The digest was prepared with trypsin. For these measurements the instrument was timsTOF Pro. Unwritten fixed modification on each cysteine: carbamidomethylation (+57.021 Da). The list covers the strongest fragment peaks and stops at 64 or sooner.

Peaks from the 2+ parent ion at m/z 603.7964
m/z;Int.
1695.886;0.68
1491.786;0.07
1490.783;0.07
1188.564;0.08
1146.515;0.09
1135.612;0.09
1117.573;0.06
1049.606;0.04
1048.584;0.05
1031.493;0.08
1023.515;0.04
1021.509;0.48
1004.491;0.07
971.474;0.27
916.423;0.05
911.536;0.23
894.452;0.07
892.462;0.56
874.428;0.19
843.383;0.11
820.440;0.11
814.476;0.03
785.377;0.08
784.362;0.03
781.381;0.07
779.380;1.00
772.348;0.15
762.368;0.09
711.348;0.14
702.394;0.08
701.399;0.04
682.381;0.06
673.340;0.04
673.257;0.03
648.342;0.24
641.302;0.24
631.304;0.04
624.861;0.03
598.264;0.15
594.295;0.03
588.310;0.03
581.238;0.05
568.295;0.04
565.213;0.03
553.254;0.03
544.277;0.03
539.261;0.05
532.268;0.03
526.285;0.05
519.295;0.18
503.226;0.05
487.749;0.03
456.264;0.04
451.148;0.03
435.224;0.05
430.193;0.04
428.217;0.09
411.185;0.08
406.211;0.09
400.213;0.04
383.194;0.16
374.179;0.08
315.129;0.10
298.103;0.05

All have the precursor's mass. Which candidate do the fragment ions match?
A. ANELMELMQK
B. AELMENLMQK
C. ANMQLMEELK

A. The b and y ions that match come to 8 for A, 3 for B and 1 for C.

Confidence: very high, 99%
Interpreted peaks: 779.38 y6; 892.46 y7; 1021.51 y8; 648.34 y5; 519.30 y4; 315.13 b3; 428.22 b4; 406.21 y3; 411.19 b4-NH3; 1004.49 y8-NH3; 298.10 b3-NH3; 631.30 y5-NH3; 784.36 b7-NH3
Likely co-fragmented peptide: IGFENLSHPLLNPTTR, charge 3, m/z 603.66; its peaks: 588.31 y5; 701.40 y6; 814.48 y7; 911.54 y8; 1048.58 y9; 1491.79 y13; 1695.89 y15